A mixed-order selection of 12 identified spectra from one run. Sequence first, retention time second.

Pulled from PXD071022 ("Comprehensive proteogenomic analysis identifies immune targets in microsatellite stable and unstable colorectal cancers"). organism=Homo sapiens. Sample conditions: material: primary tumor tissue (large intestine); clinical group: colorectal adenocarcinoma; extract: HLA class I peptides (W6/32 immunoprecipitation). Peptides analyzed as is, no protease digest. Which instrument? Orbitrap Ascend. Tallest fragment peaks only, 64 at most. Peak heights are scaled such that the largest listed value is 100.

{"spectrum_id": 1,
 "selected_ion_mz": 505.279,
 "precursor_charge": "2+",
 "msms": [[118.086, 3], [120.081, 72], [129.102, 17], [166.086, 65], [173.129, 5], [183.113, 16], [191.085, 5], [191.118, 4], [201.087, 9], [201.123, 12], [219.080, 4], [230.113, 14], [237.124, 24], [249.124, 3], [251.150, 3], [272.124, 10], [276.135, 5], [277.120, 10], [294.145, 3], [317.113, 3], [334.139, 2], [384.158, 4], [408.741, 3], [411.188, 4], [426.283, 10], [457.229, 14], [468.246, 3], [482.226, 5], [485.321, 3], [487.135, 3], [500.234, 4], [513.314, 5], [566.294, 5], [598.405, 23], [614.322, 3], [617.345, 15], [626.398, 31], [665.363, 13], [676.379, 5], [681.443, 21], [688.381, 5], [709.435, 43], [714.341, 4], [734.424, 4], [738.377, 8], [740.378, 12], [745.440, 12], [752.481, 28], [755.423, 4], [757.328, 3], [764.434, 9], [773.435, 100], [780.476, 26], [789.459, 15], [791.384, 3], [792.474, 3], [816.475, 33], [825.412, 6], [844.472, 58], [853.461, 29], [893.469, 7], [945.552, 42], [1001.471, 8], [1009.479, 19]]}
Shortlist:
  GVIRSLM[Oxidation]AF 99%
Fragment annotation: 773.435 = b(7), 120.081 = immonium F, 166.086 = y(1), 844.472 = b(8), 709.435 = b(7)-CH4SO, 816.475 = a(8), 626.398 = b(6), 853.461 = y(7), 780.476 = b(8)-CH4SO, 237.124 = y(2), 598.405 = a(6), 129.102 = a(2), 183.113 = int(SL-H2O), 789.459 = y(7)-CH4SO, 740.378 = y(6), 201.123 = int(SL), 745.440 = a(7), 426.283 = b(4), 191.085 = int(M[Oxidation]A-CO), 513.314 = b(5), 676.379 = y(6)-CH4SO, 173.129 = int(SL-CO), 755.423 = b(7)-H2O, 384.158 = y(3), 219.080 = int(M[Oxidation]A), 485.321 = a(5)
Eluted at 80.8 min

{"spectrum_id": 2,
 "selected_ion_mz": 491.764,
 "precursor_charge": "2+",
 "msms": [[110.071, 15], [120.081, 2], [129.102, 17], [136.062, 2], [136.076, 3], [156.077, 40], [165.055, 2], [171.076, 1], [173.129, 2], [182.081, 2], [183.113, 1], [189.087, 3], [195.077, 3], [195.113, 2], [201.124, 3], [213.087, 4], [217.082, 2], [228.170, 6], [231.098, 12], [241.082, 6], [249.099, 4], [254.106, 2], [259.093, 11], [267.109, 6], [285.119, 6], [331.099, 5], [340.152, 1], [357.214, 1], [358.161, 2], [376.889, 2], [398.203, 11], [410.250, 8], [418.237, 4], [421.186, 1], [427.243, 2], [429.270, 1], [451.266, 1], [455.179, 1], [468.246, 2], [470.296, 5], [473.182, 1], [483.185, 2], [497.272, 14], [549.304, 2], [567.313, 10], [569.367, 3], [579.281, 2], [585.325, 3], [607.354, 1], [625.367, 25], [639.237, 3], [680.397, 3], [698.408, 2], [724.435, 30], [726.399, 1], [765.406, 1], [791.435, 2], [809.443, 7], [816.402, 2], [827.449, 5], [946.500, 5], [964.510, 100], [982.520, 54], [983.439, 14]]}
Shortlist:
  EEVKVLEH 99%
Fragment annotation: 982.520 = p, 156.077 = y(1), 724.435 = y(6), 625.367 = y(5), 110.071 = immonium H, 497.272 = y(4), 231.098 = a(2), 398.203 = y(3), 259.093 = b(2), 567.313 = b(5)-H2O, 809.443 = b(7)-H2O, 241.082 = b(2)-H2O, 228.170 = int(VK), 285.119 = y(2), 267.109 = y(2)-H2O, 470.296 = int(KVLE), 827.449 = b(7), 418.237 = y(7)-H2O++, 680.397 = b(6)-H2O, 585.325 = b(5), 698.408 = b(6), 468.246 = b(4)-H2O, 358.161 = b(3), 427.243 = y(7)++, 607.354 = y(5)-H2O, 340.152 = b(3)-H2O, 357.214 = int(EVK)
Eluted at 32.0 min

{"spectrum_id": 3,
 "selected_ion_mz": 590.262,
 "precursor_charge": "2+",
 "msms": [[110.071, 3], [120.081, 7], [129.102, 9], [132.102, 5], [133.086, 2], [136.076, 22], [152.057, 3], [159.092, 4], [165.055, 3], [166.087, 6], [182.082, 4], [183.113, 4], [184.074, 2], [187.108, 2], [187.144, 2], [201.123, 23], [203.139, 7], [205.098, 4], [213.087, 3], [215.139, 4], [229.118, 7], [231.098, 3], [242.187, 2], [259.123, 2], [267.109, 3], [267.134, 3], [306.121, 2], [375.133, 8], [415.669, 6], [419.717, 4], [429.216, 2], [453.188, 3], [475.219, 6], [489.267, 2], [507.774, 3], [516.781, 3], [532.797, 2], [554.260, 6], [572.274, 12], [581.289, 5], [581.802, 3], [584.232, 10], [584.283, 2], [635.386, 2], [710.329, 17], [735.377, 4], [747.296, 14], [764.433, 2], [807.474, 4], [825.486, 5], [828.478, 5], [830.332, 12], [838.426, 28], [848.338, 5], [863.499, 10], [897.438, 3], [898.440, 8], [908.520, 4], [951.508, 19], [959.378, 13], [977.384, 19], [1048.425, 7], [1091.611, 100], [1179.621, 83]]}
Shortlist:
  HEWMYTEAL 99%
Fragment annotation: 136.076 = immonium Y, 977.384 = b(7), 747.296 = b(5), 959.378 = b(7)-H2O, 830.332 = b(6)-H2O, 584.232 = b(4), 203.139 = y(2), 1048.425 = b(8), 415.669 = b(6)-H2O++, 132.102 = y(1), 848.338 = b(6), 159.092 = immonium W, 110.071 = immonium H, 453.188 = b(3), 267.109 = b(2)
Probably mixed in: DLIKEMRQF/2 at m/z 590.31, with 166.087 = y(1), 229.118 = b(2), 581.289 = y(4), 710.329 = y(5), 838.426 = y(6), 951.508 = y(7)
Eluted at 85.9 min

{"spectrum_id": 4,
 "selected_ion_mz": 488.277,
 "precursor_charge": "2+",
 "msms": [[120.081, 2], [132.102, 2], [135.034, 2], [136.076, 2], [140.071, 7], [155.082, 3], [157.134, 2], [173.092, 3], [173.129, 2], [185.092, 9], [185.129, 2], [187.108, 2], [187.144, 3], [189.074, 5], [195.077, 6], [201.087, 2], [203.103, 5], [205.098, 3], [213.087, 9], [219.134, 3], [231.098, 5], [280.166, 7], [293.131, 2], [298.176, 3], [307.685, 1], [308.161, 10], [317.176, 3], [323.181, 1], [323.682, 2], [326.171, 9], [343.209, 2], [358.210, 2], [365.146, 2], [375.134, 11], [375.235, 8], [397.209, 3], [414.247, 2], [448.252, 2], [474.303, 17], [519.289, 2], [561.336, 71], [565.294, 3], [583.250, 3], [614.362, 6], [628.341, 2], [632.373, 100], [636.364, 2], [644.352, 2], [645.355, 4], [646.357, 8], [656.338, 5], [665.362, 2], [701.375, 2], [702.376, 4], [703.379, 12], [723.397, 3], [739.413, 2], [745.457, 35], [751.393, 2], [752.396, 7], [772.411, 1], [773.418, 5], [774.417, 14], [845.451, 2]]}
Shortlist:
  ETIASVRSL 99%
Fragment annotation: 632.373 = y(6), 561.336 = y(5), 745.457 = y(7), 474.303 = y(4), 326.171 = b(3)-H2O, 213.087 = b(2)-H2O, 375.235 = y(3), 614.362 = y(6)-H2O, 203.103 = a(2), 231.098 = b(2), 219.134 = y(2), 397.209 = b(4)-H2O, 185.129 = int(IA), 157.134 = int(IA-CO), 343.209 = int(SVR), 358.210 = y(3)-NH3, 187.108 = int(SV), 414.247 = int(ASVR), 132.102 = y(1), 739.413 = b(7)-H2O, 307.685 = y(6)-H2O++
Eluted at 58.7 min

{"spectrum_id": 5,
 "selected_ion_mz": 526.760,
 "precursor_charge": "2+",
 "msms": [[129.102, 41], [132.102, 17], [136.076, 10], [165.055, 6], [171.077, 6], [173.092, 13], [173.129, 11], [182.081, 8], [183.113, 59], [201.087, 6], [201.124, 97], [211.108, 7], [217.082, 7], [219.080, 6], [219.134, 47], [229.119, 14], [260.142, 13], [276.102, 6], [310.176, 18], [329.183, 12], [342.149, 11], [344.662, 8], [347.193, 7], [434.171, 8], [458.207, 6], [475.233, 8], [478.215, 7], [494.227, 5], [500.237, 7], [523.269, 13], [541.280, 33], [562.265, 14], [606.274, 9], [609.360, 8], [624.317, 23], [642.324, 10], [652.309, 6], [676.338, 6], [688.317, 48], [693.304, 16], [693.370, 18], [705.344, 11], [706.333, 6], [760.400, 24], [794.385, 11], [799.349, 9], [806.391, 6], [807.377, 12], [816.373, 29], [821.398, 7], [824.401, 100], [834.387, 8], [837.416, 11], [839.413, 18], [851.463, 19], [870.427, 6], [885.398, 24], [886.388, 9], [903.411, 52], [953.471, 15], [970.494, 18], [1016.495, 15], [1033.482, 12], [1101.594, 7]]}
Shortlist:
  EVMKAM[Oxidation]QSL 99%
Fragment annotation: 824.401 = y(7), 201.124 = a(2), 903.411 = b(8)-H2O, 688.317 = b(6)-H2O, 219.134 = y(2), 541.280 = b(5)-H2O, 816.373 = b(7)-H2O, 760.400 = y(7)-CH4SO, 132.102 = y(1), 229.119 = b(2), 260.142 = int(MK), 329.183 = y(3)-H2O, 807.377 = y(7)-NH3, 342.149 = b(3)-H2O, 834.387 = b(7), 344.662 = b(6)-H2O++, 475.233 = int(KAM[Oxidation]Q), 434.171 = int(AM[Oxidation]QS), 211.108 = b(2)-H2O, 347.193 = y(3), 478.215 = int(MKAM[Oxidation]), 676.338 = y(6)-NH3, 806.391 = y(7)-H2O, 219.080 = int(AM[Oxidation]), 276.102 = int(M[Oxidation]Q), 706.333 = b(6), 494.227 = y(4)
Eluted at 38.0 min

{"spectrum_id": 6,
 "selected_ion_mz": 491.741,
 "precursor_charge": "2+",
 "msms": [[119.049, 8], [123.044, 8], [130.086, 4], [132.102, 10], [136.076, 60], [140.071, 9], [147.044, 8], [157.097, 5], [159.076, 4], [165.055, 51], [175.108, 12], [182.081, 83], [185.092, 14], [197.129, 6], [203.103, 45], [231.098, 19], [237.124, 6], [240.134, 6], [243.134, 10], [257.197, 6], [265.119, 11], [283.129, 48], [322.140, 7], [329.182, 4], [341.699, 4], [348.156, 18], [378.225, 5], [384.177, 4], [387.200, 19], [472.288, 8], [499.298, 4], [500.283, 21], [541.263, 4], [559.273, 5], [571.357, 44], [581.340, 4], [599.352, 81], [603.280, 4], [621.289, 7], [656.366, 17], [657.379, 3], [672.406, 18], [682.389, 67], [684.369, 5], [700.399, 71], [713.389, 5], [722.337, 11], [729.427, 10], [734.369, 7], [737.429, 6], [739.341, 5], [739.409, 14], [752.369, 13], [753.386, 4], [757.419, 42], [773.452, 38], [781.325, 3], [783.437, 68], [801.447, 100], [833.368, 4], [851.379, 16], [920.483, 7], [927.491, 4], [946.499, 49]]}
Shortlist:
  TEEKAYEI 98%
Fragment annotation: 136.076 = immonium Y, 203.103 = a(2), 231.098 = b(2), 851.379 = b(7), 722.337 = b(6), 243.134 = y(2)-H2O, 132.102 = y(1), 734.369 = y(6)-H2O, 559.273 = b(5), 541.263 = b(5)-H2O, 833.368 = b(7)-H2O
Probably mixed in: TERIVTTY/2 at m/z 491.76, with 182.081 = y(1), 283.129 = y(2), 384.177 = y(3), 387.200 = b(3), 500.283 = b(4), 599.352 = b(5), 700.399 = b(6), 801.447 = b(7)
Eluted at 44.0 min

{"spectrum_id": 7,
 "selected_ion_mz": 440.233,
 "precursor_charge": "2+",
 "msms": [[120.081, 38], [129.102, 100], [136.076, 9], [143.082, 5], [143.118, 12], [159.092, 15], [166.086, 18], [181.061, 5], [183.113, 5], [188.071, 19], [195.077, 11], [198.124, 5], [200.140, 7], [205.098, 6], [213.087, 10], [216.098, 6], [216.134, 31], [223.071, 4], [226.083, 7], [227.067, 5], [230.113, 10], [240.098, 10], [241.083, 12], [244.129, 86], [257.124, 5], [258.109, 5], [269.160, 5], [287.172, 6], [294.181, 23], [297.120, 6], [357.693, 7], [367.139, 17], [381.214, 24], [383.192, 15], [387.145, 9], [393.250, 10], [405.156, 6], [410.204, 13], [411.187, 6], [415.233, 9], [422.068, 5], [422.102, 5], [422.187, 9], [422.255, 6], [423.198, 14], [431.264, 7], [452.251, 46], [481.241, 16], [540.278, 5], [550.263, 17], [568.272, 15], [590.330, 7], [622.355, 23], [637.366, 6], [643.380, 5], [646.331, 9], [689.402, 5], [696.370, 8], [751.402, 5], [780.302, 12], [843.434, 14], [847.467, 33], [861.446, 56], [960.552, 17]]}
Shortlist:
  QEGLASKF 99%
Fragment annotation: 452.251 = y(4), 120.081 = immonium F, 381.214 = y(3), 622.355 = y(6), 294.181 = y(2), 166.086 = y(1), 481.241 = b(5)-H2O, 568.272 = b(6)-H2O, 410.204 = b(4)-H2O, 241.083 = b(2)-NH3, 230.113 = a(2), 240.098 = b(2)-H2O, 696.370 = b(7)-H2O, 357.693 = b(7)++, 411.187 = b(4)-NH3, 287.172 = int(ASK), 297.120 = b(3)-H2O, 269.160 = int(ASK-H2O), 258.109 = b(2), 751.402 = y(7)
Probably mixed in: NENLGTVKKEW/3 at m/z 439.90, with 205.098 = y(1), 590.330 = y(4), 689.402 = y(5), 847.467 = y(7), 960.552 = y(8)
Eluted at 50.4 min

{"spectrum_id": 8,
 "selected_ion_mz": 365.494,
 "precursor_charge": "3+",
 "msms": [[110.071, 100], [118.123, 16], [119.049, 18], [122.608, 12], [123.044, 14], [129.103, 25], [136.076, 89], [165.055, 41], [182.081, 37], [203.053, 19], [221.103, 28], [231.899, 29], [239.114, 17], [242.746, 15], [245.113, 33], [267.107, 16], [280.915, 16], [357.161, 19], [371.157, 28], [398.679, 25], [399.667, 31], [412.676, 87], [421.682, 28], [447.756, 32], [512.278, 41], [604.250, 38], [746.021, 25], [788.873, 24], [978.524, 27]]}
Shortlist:
  HEEAHHTAY 99%
Fragment annotation: 110.071 = immonium H, 136.076 = immonium Y, 412.676 = b(7)-H2O++, 604.250 = b(5), 182.081 = y(1), 421.682 = b(7)++, 371.157 = b(6)++, 239.114 = a(2), 267.107 = b(2)
Eluted at 10.2 min

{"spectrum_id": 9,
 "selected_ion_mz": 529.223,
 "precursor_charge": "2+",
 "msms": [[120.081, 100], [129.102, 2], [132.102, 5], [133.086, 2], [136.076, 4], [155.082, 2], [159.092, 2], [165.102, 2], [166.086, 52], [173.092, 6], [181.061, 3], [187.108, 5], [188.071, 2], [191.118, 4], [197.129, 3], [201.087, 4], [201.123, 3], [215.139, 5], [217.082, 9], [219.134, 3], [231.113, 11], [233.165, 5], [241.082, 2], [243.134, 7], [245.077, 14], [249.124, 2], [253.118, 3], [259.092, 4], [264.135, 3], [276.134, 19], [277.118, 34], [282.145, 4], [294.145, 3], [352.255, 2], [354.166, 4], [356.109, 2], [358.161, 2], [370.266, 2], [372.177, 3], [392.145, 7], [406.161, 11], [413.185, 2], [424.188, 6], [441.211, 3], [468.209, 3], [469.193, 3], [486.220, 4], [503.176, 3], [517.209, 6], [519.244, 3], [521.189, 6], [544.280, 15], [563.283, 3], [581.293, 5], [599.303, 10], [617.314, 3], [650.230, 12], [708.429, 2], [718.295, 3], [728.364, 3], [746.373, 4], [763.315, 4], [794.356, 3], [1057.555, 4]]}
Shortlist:
  DEFEELEF 99%
Fragment annotation: 120.081 = immonium F, 166.086 = y(1), 277.118 = y(2)-H2O, 245.077 = b(2), 650.230 = b(5), 406.161 = int(EFE), 217.082 = a(2), 392.145 = b(3), 243.134 = int(EL), 521.189 = b(4), 215.139 = int(EL-CO), 763.315 = b(6), 354.166 = int(EEL-H2O), 259.092 = int(EE), 503.176 = b(4)-H2O, 372.177 = int(EEL), 519.244 = y(4)-H2O, 241.082 = int(EE-H2O)
Eluted at 110.0 min

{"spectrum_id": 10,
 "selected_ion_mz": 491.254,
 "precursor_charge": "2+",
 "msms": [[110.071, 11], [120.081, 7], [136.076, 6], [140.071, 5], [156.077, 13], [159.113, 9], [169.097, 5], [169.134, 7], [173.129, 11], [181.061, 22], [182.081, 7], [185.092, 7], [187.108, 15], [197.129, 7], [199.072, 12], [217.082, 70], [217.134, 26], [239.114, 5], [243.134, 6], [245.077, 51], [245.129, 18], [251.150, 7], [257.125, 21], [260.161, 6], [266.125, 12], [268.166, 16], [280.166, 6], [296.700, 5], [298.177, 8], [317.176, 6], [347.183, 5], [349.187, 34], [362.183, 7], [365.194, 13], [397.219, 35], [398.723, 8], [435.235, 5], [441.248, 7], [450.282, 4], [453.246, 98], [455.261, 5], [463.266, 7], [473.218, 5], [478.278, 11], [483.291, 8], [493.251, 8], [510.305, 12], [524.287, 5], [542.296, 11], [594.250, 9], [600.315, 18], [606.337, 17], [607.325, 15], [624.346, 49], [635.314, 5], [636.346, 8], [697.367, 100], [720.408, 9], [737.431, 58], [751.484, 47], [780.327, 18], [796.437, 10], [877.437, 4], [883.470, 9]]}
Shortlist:
  DEINLHQL 99%
Fragment annotation: 217.082 = a(2), 737.431 = y(6), 245.077 = b(2), 624.346 = y(5), 397.219 = y(3), 607.325 = y(5)-NH3, 365.194 = int(NLH), 510.305 = y(4), 110.071 = immonium H, 478.278 = int(INLH), 720.408 = y(6)-NH3, 493.251 = int(NLHQ), 260.161 = y(2), 243.134 = y(2)-NH3
Eluted at 71.0 min

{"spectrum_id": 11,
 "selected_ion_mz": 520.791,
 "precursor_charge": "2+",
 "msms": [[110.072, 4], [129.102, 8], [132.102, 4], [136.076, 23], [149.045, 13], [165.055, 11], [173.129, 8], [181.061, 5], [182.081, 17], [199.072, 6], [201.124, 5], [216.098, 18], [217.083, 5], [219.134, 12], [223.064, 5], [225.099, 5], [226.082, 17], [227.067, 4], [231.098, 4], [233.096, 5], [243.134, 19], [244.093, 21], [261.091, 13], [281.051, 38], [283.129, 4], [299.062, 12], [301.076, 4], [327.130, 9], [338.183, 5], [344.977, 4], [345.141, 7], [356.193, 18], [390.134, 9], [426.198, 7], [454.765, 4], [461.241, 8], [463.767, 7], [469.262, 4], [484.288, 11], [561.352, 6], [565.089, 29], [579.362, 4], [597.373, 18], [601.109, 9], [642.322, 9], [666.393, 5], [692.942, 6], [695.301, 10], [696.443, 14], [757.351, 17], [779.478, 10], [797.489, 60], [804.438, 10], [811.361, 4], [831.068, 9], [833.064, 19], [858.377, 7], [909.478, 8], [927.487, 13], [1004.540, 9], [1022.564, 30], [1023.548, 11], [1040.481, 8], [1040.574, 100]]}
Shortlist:
  NETVLKHSL 99%
Fragment annotation: 1040.574 = p, 797.489 = y(7), 244.093 = b(2), 356.193 = y(3), 597.373 = y(5), 216.098 = a(2), 226.082 = b(2)-H2O, 696.443 = y(6), 219.134 = y(2), 484.288 = y(4), 804.438 = b(7)-H2O, 779.478 = y(7)-H2O, 327.130 = b(3)-H2O, 909.478 = b(8), 463.767 = y(8)++, 426.198 = b(4)-H2O, 345.141 = b(3), 201.124 = y(2)-H2O, 338.183 = y(3)-H2O, 110.072 = immonium H, 454.765 = y(8)-H2O++, 579.362 = y(5)-H2O, 132.102 = y(1), 227.067 = b(2)-NH3
Eluted at 39.7 min

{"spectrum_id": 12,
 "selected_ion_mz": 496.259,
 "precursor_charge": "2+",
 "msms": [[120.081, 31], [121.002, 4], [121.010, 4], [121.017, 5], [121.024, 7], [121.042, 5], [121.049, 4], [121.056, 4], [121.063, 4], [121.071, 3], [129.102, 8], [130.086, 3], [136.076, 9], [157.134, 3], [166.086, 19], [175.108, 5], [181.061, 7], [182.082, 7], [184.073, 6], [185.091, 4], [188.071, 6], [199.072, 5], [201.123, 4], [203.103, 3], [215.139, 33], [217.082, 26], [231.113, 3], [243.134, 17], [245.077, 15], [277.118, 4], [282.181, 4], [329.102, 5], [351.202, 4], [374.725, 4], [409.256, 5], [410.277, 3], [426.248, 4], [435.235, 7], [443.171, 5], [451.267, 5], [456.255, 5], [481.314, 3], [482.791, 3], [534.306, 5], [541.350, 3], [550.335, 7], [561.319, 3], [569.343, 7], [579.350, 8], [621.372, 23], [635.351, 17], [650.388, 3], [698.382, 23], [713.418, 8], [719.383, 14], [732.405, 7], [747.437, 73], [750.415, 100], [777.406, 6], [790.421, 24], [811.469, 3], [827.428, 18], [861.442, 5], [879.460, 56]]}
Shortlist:
  DEPAIKATF 85%
  DEPALKATF 10%
Mass alone cannot separate the I and L versions.
Fragment annotation for the leading candidate: 747.437 = y(7), 120.081 = immonium F, 217.082 = a(2), 166.086 = y(1), 245.077 = b(2), 579.350 = y(5), 282.181 = int(PAI), 650.388 = y(6), 410.277 = int(PAIK), 481.314 = int(PAIKA)
Probably mixed in: IEEAVRLY/2 at m/z 496.78, with 182.082 = y(1), 243.134 = b(2), 451.267 = y(3), 550.335 = y(4), 621.372 = y(5), 698.382 = b(6), 750.415 = y(6), 811.469 = b(7), 879.460 = y(7)
Eluted at 63.8 min